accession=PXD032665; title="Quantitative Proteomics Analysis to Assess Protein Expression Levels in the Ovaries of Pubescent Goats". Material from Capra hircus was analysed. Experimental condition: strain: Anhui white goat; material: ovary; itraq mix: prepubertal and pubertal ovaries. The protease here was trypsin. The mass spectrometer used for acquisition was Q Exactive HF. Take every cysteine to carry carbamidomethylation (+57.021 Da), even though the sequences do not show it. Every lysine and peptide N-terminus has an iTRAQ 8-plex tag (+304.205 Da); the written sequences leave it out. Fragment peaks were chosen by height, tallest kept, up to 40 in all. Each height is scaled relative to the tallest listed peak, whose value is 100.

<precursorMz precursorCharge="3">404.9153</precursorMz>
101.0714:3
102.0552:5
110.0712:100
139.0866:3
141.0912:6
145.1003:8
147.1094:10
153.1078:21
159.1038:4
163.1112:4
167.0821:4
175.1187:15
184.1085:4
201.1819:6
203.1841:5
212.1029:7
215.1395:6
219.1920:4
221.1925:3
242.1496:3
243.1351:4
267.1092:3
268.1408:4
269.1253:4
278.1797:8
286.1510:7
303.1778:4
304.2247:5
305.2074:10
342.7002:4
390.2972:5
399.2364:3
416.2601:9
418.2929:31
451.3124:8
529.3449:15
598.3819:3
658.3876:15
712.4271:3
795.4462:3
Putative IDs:
  LHEILQR - 0.99
Theoretical neutral mass: 1211.7293 Da | Bonds covered: 6 of 6 | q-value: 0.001 | Residues whose order the peaks leave open: none
Peak annotations: 175.1187 = y1, 303.1778 = y2, 416.2601 = y3, 529.3449 = y4, 658.3876 = y5, 795.4462 = y6, 418.2929 = b1, 278.1797 = b2^2, 342.7002 = b3^2, 286.1510 = y2-NH3, 390.2972 = a1, 399.2364 = parent-NH3^3, 215.1395 = EI-CO internal, 242.1496 = LQ internal, 243.1351 = EI internal, 267.1092 = HE internal, 101.0714 = Imm-Q, 102.0552 = Imm-E, 110.0712 = Imm-H